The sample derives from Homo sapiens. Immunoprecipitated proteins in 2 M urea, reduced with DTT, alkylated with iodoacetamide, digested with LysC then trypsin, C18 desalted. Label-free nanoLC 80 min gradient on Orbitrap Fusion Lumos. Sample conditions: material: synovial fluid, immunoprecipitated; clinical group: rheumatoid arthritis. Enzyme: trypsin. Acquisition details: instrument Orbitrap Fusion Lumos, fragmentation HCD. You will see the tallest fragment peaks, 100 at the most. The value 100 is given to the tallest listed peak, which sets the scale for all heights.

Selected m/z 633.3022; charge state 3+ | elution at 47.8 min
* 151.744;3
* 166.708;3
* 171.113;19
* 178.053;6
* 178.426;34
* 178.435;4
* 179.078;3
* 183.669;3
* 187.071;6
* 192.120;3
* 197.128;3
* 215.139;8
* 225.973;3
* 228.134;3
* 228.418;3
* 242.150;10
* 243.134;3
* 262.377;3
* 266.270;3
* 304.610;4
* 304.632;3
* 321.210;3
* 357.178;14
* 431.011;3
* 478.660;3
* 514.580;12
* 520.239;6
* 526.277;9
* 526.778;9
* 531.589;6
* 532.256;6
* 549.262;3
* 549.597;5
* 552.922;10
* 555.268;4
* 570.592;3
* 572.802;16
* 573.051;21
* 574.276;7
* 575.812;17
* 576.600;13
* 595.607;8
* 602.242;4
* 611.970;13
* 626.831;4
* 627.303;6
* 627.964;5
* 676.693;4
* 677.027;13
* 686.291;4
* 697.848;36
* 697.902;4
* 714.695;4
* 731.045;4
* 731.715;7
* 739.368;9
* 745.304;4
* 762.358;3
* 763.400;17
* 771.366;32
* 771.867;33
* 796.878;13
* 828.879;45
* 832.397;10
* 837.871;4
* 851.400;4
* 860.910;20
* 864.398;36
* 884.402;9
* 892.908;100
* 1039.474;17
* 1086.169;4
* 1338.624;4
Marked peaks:
526.28 → y8 2+
575.81 → y9 2+ +V
697.85 → y11 2+ +ED
771.37 → y12 2+ +M(ox)
828.88 → y13 2+ +D
552.92 → y13 3+
864.40 → y14 2+ +A
576.60 → y14 3+
892.91 → y15 2+ +G
595.61 → y15 3+
171.11 → b2 +LG
242.15 → b3 +A
357.18 → b4 +D
739.37 → y12-CH4SO 2+
762.36 → y12-H2O 2+
796.88 → y13-CH4SO 2+
832.40 → y14-CH4SO 2+
860.91 → y15-CH4SO 2+
884.40 → y15-NH3 2+
602.24 → b11-NH3 2+
611.97 → parent-CH4SO 3+
627.30 → parent-H2O 3+
187.07 → internal-AD
228.13 → internal-VQ
526.78 → y8 2+ isotope
771.87 → y12 2+ isotope
Possible peptides:
* LGADM(ox)EDVC(cam)GRLVQYR (very likely)
Modified residues: oxidation on M5 and carbamidomethylation on C9; Intensity explained: 62%; Backbone bonds with an ion: 7 of 15; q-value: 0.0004; Measured neutral mass: 1896.885 Da; Order taken from the database: E6-D7, C9-R16